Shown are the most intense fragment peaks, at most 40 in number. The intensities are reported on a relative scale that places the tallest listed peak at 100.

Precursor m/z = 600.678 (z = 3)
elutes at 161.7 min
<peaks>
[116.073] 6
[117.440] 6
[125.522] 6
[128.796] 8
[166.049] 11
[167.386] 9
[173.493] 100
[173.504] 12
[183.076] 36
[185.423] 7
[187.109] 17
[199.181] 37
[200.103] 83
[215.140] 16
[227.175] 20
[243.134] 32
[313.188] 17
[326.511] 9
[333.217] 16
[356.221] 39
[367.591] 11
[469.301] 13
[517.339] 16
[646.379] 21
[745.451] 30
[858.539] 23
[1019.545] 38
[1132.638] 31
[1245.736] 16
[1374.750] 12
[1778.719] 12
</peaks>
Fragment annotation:
333.217	y2
517.339	y4
646.379	y5
745.451	y6
858.539	y7
1019.545	y8
1132.638	y9
1245.736	y10
1374.750	y11
200.103	b2
313.188	b3
215.140	y3-17^2+
183.076	b2-17
199.181	int. II-28
227.175	int. II
243.134	int. IE
356.221	int. IIE
First choice: AQIIELLC[Carboxymethyl]IVEALK[Carboxymethyl]K (tentative) / AQIIELLC[Carboxymethyl]IVEALKK[Carboxymethyl] (doubtful)
The fragments leave the site open.

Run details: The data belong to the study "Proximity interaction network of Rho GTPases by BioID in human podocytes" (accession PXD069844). Derived from Homo sapiens. Sample details: material: immortalized podocytes, streptavidin pulldown; treatment: BioID bait Rac1; genotype: nucleotide-free mutant. Enzyme used for proteolysis: trypsin. Source instrument: Orbitrap Fusion.